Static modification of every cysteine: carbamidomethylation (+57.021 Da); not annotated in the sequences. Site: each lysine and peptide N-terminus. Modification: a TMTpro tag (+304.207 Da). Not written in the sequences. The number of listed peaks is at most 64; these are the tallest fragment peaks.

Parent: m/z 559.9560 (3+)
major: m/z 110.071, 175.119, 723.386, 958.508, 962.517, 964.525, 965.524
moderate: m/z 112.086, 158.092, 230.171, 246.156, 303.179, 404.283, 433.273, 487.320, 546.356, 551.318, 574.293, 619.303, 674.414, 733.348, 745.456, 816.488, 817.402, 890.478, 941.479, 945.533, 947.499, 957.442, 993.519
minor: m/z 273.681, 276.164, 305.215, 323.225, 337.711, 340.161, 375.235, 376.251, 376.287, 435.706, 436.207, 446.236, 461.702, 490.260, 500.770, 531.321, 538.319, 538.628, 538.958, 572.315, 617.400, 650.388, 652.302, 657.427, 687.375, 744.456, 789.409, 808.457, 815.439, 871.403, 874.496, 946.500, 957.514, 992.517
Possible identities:
1) VM(+15.99)VASHNEDTVR [99%]
Modifications: oxidation on M2
Theoretical neutral mass: 1676.8477 Da
Error: -0.9 ppm
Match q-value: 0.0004
Protein match: Proline dehydrogenase 1, mitochondrial (PRODH, O43272)
Taxon: Homo sapiens
Observed mass: 1676.846 Da
Annotated peaks:
175.119  y1
110.071  imm(H)
733.348  y6
404.283  b1
551.318  b2
487.320  b2-CH4SO
957.442  y8
112.086  imm(R-NH3)
158.092  y1-NH3
619.303  y5
375.235  y3
538.958  precursor-CH4SO(3+) isotope
650.388  b3
376.287  a1
657.427  b4-CH4SO
744.456  b5-CH4SO
490.260  y4
305.215  intact tag
435.706  y7(2+)
808.457  b5
538.628  precursor-CH4SO(3+)

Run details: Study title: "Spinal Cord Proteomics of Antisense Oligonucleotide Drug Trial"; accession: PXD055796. The sample was prepared from Homo sapiens. The protein sample was treated with trypsin for digestion. Precursors were fragmented using HCD; instrument: Orbitrap Astral.